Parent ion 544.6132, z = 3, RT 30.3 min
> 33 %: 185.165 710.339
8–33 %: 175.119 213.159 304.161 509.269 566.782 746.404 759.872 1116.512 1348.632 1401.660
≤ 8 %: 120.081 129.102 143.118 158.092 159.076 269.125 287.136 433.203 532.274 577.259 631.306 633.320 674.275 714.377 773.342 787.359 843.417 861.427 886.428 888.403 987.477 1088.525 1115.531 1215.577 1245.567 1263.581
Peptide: IVASEDRDLTVEER
Confidence in the match: 0.99
Modifications: none
Calculated mass: 1630.8162 Da
Bonds covered: 13 of 13
Species: Sordaria macrospora
Precursor neutral mass: 1630.818 Da
Order taken from the database: none
Identified fragments: 175.119 y1, 304.161 y2, 433.203 y3, 532.274 y4, 633.320 y5, 746.404 y6, 861.427 y7, 509.269 y8^2, 566.782 y9^2, 631.306 y10^2, 1348.632 y11, 710.339 y12^2, 759.872 y13^2, 213.159 b2, 886.428 b8, 158.092 y1-NH3, 287.136 y2-NH3, 843.417 y7-H2O, 1115.531 y9-NH3, 1401.660 y12-H2O, 185.165 a2, 159.076 AS internal

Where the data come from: Species of origin: Sordaria macrospora. Experimental condition: strain: R19027 (wild type); genotype: wild type; genome: PRJNA391581; material: mycelium; time: 7 days; medium: BMM liquid medium; method: trypsin digestion, pH 8. The protease used was trypsin.